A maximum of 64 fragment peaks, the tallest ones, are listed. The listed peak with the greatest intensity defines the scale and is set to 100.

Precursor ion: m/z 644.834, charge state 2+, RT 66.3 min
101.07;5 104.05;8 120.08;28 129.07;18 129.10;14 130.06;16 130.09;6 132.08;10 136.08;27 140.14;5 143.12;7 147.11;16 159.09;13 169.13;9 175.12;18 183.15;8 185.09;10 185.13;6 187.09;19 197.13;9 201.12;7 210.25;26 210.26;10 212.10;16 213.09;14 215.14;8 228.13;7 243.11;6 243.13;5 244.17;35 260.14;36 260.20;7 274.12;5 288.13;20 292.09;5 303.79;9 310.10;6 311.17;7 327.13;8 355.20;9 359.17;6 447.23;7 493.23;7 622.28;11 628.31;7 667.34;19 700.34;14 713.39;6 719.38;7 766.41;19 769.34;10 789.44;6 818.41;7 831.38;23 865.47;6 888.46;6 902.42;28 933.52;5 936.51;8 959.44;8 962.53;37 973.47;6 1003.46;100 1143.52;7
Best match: DPNPVVFFEPK, 99%
Chemical formula: C62H89N13O17
Calculated mass: 1287.6499 Da
Intensity explained: 28%
Bond coverage: 7 of 10
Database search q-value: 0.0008
From protein: 2-oxoisovalerate dehydrogenase subunit beta, mitochondrial (LOC116290261, A0A6P8HDI8)
Protein positions: 222-232
Stretches of unproven order: D1-P2, F7-E9
Assignments:
* 120.08 = imm F
* 129.10 = y(1)-H2O
* 130.09 = y(1)-NH3
* 147.11 = y(1)
* 185.09 = a(2)
* 213.09 = b(2)
* 244.17 = y(2)
* 310.10 = b(3)-NH3
* 311.17 = int(NPV)
* 327.13 = b(3)
* 355.20 = y(3)-H2O
* 667.34 = y(5)
* 719.38 = int(PVVFFE)
* 766.41 = y(6)
* 865.47 = y(7)
* 962.53 = y(8)
Probably mixed in: TWTAMNTYFR (2+, m/z 645.80): y(1) 175.12, b(2) 288.13, y(5) 700.34, y(6) 831.38, y(7) 902.42, y(8) 1003.46

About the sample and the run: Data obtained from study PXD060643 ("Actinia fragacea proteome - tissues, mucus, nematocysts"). Organism: Actinia fragacea. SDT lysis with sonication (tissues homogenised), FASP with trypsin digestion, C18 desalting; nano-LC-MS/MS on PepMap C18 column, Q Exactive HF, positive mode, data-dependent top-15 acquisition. The sample: material: nematocysts; extract: SDT buffer protein extract, trypsin digest. Protease used: trypsin. MS used: Q Exactive HF.